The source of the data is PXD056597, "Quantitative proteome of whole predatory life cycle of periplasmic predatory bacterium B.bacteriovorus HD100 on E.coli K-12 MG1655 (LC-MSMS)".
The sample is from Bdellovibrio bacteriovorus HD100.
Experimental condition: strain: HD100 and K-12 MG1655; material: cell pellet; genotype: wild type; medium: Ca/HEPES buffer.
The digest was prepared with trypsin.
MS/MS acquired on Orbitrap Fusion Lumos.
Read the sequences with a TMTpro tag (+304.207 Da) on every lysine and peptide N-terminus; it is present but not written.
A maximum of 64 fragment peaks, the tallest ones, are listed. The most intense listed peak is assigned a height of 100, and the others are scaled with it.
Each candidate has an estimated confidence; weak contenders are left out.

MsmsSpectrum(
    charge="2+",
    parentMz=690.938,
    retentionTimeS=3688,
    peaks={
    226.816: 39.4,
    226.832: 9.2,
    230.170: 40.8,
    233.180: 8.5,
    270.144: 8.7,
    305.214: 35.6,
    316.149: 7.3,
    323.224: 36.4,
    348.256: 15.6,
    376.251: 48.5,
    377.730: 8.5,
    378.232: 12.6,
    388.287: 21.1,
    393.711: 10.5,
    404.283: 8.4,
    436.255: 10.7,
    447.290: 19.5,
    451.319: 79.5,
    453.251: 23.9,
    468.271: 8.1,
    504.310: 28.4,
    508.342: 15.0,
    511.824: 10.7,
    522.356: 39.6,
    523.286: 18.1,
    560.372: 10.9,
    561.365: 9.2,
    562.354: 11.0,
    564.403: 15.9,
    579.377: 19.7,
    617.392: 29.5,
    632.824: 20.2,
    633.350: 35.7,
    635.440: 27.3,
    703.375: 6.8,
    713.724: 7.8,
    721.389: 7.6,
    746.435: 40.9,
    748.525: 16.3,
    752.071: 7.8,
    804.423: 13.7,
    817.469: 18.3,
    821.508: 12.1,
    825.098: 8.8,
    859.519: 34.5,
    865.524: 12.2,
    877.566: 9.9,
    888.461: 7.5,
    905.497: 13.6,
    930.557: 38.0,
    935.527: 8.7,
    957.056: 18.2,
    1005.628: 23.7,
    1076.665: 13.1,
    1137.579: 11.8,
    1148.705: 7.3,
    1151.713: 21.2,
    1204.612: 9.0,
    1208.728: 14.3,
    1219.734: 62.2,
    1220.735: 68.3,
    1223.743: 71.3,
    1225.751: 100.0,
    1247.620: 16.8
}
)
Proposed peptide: AQELLAK - 0.99
Chemical formula: C50[13C]14H111N11[15N]4O17
Source protein: ABC-type Dipeptide transport protein, periplasmic (dppA, Q6MQU9)
Taxon: Bdellovibrio bacteriovorus
Peak annotations: 451.319 -> y1, 522.356 -> y2, 635.440 -> y3, 748.525 -> y4, 877.566 -> y5, 1005.628 -> y6, 376.251 -> b1, 504.310 -> b2, 633.350 -> b3, 746.435 -> b4, 859.519 -> b5, 930.557 -> b6, 348.256 -> a1, 305.214 -> intact tag